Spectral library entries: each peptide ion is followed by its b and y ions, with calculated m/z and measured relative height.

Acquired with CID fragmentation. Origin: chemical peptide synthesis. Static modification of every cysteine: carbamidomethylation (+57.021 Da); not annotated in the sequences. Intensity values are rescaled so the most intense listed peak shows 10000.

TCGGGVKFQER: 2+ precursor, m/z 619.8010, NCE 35
Peak: 175.119 / 300 = y1+; Peak: 262.086 / 1500 = b2+; Peak: 304.162 / 700 = y2+; Peak: 319.107 / 400 = b3+; Peak: 354.195 / 300 = y5++; Peak: 376.129 / 300 = b4+; Peak: 403.730 / 400 = y6++; Peak: 404.195 / 100 = b8++; Peak: 432.220 / 2500 = y3+; Peak: 433.150 / 2000 = b5+;
Peak: 460.751 / 1300 = y8++; Peak: 468.224 / 300 = b9++; Peak: 489.262 / 7998 = y9++; Peak: 532.218 / 1200 = b6+; Peak: 569.277 / 6499 = y10++; Peak: 579.289 / 7598 = y4+; Peak: 660.313 / 500 = b7+; Peak: 707.383 / 7598 = y5+; Peak: 806.452 / 1300 = y6+; Peak: 807.382 / 1300 = b8+;
Peak: 863.473 / 2000 = y7+; Peak: 920.495 / 1801 = y8+; Peak: 935.440 / 500 = b9+; Peak: 977.516 / 10000 = y9+; Peak: 1064.483 / 1700 = b10+

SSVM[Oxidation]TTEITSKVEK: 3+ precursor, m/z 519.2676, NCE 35
Peak: 175.071 / 600 = b2+; Peak: 274.140 / 200 = b3+; Peak: 346.203 / 300 = y6++; Peak: 375.224 / 100 = y3+; Peak: 402.745 / 1300 = y7++; Peak: 421.175 / 400 = b4+; Peak: 467.266 / 200 = y8++; Peak: 503.319 / 500 = y4+; Peak: 568.314 / 3201 = y10++; Peak: 590.351 / 300 = y5+;
Peak: 591.290 / 200 = b11++; Peak: 641.832 / 5098 = y11++; Peak: 691.398 / 10000 = y6+; Peak: 705.345 / 100 = b13++; Peak: 734.882 / 1300 = y13++; Peak: 752.313 / 100 = b7+; Peak: 804.483 / 300 = y7+; Peak: 933.525 / 100 = y8+

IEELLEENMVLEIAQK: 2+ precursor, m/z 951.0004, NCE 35
Peak: 275.171 / 100 = y2+; Peak: 346.208 / 5098 = y3+; Peak: 372.177 / 1899 = b3+; Peak: 459.293 / 4900 = y4+; Peak: 466.268 / 100 = y8++; Peak: 485.261 / 1801 = b4+; Peak: 523.289 / 100 = y9++; Peak: 587.810 / 500 = y10++; Peak: 588.335 / 6201 = y5+; Peak: 598.345 / 1400 = b5+;
Peak: 652.332 / 200 = y11++; Peak: 701.419 / 8398 = y6+; Peak: 708.874 / 300 = y12++; Peak: 727.387 / 2300 = b6+; Peak: 765.416 / 500 = y13++; Peak: 800.488 / 4800 = y7+; Peak: 829.937 / 1400 = y14++; Peak: 856.430 / 2700 = b7+; Peak: 894.458 / 1100 = y15++; Peak: 931.528 / 3201 = y8+;
Peak: 970.473 / 1100 = b8+; Peak: 1045.571 / 6401 = y9+; Peak: 1101.513 / 3101 = b9+; Peak: 1174.614 / 7598 = y10+; Peak: 1200.582 / 7300 = b10+; Peak: 1303.656 / 10000 = y11+; Peak: 1313.666 / 5498 = b11+; Peak: 1416.740 / 3799 = y12+; Peak: 1442.708 / 7002 = b12+; Peak: 1529.824 / 1100 = y13+;
Peak: 1555.792 / 7900 = b13+; Peak: 1626.829 / 2000 = b14+; Peak: 1658.867 / 500 = y14+; Peak: 1754.888 / 1500 = b15+

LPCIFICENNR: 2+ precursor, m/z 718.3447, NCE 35
Peak: 289.162 / 200 = y2+; Peak: 371.175 / 2600 = b3+; Peak: 403.205 / 800 = y3+; Peak: 484.259 / 1200 = b4+; Peak: 532.247 / 1100 = y4+; Peak: 533.261 / 300 = y8++; Peak: 613.276 / 1300 = y9++; Peak: 631.327 / 2000 = b5+; Peak: 661.803 / 10000 = y10++; Peak: 692.278 / 5498 = y5+;
Peak: 744.411 / 1000 = b6+; Peak: 805.362 / 4399 = y6+; Peak: 904.442 / 400 = b7+; Peak: 952.431 / 8701 = y7+; Peak: 1033.484 / 400 = b8+; Peak: 1065.515 / 2600 = y8+; Peak: 1147.527 / 200 = b9+; Peak: 1225.545 / 1899 = y9+; Peak: 1261.570 / 100 = b10+

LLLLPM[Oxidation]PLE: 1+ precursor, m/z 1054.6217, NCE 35
Peak: 358.197 / 1100 = y3+; Peak: 453.344 / 100 = b4+; Peak: 550.396 / 100 = b5+; Peak: 602.285 / 10000 = y5+; Peak: 697.432 / 1801 = b6+; Peak: 715.370 / 1200 = y6+; Peak: 794.484 / 500 = b7+; Peak: 828.454 / 1000 = y7+; Peak: 907.569 / 2400 = b8+; Peak: 941.538 / 400 = y8+

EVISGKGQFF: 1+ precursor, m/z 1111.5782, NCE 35
Peak: 342.202 / 200 = b3+; Peak: 429.234 / 500 = b4+; Peak: 441.213 / 900 = y3+; Peak: 486.256 / 600 = b5+; Peak: 498.235 / 200 = y4+; Peak: 614.351 / 1899 = b6+; Peak: 626.330 / 2900 = y5+; Peak: 671.372 / 2200 = b7+; Peak: 683.351 / 5498 = y6+; Peak: 770.383 / 10000 = y7+;
Peak: 799.431 / 7798 = b8+; Peak: 883.467 / 6001 = y8+; Peak: 946.499 / 8999 = b9+; Peak: 982.536 / 1200 = y9+

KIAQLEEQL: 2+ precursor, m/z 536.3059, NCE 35
Peak: 242.186 / 2400 = b2+; Peak: 260.160 / 1700 = y2+; Peak: 313.223 / 2700 = b3+; Peak: 342.208 / 200 = b6++; Peak: 389.203 / 2000 = y3+; Peak: 406.729 / 1700 = b7++; Peak: 441.282 / 3799 = b4+; Peak: 470.759 / 10000 = b8++; Peak: 518.246 / 4199 = y4+; Peak: 554.366 / 7300 = b5+;
Peak: 631.330 / 3601 = y5+; Peak: 683.409 / 7500 = b6+; Peak: 759.388 / 2200 = y6+; Peak: 812.451 / 6299 = b7+; Peak: 830.425 / 1400 = y7+; Peak: 940.510 / 5098 = b8+

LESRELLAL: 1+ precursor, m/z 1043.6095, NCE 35
Peak: 486.267 / 400 = b4+; Peak: 615.310 / 300 = b5+; Peak: 714.451 / 200 = y6+; Peak: 728.394 / 200 = b6+; Peak: 801.483 / 10000 = y7+; Peak: 841.478 / 600 = b7+; Peak: 912.515 / 1300 = b8+; Peak: 930.525 / 2600 = y8+